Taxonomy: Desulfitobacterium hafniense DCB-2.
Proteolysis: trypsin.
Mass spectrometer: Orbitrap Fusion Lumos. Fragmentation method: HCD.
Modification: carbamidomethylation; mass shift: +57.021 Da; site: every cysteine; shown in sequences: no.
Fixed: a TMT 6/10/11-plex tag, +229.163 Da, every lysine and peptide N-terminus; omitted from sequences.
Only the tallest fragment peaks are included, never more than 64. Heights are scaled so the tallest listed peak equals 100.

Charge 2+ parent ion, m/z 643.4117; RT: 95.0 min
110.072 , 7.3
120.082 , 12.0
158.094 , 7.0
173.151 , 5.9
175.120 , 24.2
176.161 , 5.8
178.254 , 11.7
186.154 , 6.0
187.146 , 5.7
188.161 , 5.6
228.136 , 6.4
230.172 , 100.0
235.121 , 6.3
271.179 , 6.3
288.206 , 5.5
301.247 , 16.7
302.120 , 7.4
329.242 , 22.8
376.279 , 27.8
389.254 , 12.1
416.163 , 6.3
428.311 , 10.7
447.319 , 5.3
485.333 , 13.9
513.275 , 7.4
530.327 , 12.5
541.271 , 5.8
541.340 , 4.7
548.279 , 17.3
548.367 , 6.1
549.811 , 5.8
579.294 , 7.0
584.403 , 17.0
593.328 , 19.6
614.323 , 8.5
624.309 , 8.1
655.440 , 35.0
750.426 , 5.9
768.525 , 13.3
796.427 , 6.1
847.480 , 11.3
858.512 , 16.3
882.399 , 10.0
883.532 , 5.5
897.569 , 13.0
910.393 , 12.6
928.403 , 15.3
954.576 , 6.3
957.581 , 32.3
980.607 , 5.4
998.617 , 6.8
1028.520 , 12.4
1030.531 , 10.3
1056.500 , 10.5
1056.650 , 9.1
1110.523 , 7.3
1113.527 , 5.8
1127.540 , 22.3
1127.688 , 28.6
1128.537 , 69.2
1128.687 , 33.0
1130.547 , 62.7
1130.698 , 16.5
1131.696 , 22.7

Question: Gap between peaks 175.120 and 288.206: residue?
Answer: The residue mass of leucine or isoleucine (L/I) is 113.084, which matches the gap of 113.086.

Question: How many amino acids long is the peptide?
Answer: Peptide length = 10 residues.

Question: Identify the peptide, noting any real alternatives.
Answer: VVGVALETIR
Estimated probability: 0.99

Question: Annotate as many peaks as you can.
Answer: 158.094 y1-NH3; 175.120 y1; 228.136 internal GVA; 230.172 whole tag; 271.179 y2-NH3; 288.206 y2; 301.247 a1; 329.242 b1; 389.254 y3; 428.311 b2; 485.333 b3; 584.403 b4; 655.440 b5; 768.525 b6; 858.512 y8; 897.569 b7; 957.581 y9; 980.607 b8-H2O; 998.617 b8

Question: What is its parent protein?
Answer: Diguanylate cyclase (Dhaf_3290, B8G2F8), residues 300 to 309.

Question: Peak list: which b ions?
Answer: b1, b2, b3, b4, b5, b6, b7 and b8.

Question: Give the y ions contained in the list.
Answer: y1, y2, y3, y8 and y9.

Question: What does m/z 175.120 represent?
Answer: Ion: y1. m/z: 175.120. Corresponds to the last residue (R), charge 1+.